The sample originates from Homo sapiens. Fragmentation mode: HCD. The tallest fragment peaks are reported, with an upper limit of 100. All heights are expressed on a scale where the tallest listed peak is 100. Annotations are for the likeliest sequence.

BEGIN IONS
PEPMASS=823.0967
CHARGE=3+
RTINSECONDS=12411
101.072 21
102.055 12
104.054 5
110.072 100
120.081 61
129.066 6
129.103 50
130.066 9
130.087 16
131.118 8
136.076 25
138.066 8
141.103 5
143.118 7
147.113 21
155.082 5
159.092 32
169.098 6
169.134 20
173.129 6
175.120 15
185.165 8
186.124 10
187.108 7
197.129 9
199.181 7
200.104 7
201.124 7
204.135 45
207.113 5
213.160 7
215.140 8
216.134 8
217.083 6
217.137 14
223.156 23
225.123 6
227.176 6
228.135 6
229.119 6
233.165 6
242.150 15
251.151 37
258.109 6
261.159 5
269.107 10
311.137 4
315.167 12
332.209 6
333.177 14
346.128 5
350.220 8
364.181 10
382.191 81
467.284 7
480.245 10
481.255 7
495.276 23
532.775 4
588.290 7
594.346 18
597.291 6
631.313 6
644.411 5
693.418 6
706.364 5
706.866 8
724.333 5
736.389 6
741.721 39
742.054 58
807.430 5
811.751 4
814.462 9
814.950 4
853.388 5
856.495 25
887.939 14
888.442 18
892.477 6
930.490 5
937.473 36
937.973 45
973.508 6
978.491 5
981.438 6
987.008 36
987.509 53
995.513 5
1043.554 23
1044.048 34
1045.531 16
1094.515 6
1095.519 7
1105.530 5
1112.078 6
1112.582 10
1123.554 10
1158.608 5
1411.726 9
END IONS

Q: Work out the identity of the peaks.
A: 102.055 [E immonium]; 104.054 [M immonium]; 110.072 [H immonium]; 120.081 [F immonium]; 129.103 [y1-H2O]; 130.087 [y1-NH3]; 136.076 [Y immonium]; 147.113 [y1]; 173.129 [internal VT-CO]; 185.165 [internal LV-CO]; 186.124 [y2-H2O]; 187.108 [y2-NH3]; 197.129 [internal TL-H2O]; 201.124 [internal VT]; 204.135 [y2]; 213.160 [internal LV]; 215.140 [internal TL]; 217.083 [internal ES]; 217.137 [a2]; 223.156 [internal HL-CO]; 229.119 [internal VE]; 233.165 [internal LF-CO]; 251.151 [internal HL]; 261.159 [internal LF]; 269.107 [internal MH]; 315.167 [y3-H2O]; 333.177 [y3]; 350.220 [internal HLV]; 364.181 [b3-H2O]; 382.191 [b3]; 467.284 [a4]; 480.245 [y4]; 495.276 [b4]; 594.346 [b5]; 693.418 [b6]; 706.364 [y12++]; 741.721 [y19+++]; 742.054 [y19+++ M+1]; 887.939 [y15++]; 888.442 [y15++ M+1]; 937.473 [y16++]; 937.973 [b16++]; 978.491 [y17-NH3++]; 987.008 [y17++]; 987.509 [y17++ M+1]; 1043.554 [y18++]; 1044.048 [y18++ M+1]; 1112.078 [y19++]; 1112.582 [y19++ M+1]; 1411.726 [y12]

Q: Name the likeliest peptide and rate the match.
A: {"LMHLVVESFPSYRDVTLFEGK": "99%"}